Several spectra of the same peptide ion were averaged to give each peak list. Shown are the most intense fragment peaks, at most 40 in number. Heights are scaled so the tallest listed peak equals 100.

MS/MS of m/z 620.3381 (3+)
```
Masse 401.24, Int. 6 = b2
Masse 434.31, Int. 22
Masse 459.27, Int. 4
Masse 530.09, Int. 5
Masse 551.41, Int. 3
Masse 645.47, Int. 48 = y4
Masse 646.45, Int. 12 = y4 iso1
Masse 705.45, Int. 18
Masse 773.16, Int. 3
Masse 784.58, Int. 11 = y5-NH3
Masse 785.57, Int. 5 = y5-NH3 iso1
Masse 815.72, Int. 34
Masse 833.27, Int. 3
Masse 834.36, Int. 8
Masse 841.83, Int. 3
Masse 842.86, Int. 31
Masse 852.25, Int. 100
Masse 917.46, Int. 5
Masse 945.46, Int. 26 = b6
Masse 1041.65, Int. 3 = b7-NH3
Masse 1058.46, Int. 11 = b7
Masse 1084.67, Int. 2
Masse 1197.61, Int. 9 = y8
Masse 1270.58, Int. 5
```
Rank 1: [TMT6plex]-NGTC[Carbamidomethyl]PWLRPDGK[TMT6plex], high
Mods: a TMT 6/10/11-plex tag on the N-terminus, carbamidomethylation on C4 and a TMT 6/10/11-plex tag on K12; Monoisotopic mass: 1857.9925 Da; Share of listed intensity explained: 35%; Bond coverage: 5 of 11

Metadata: Species: Zea mays. Frag. method: CID. Low-resolution MS/MS; allow 0.5 m/z on fragment masses.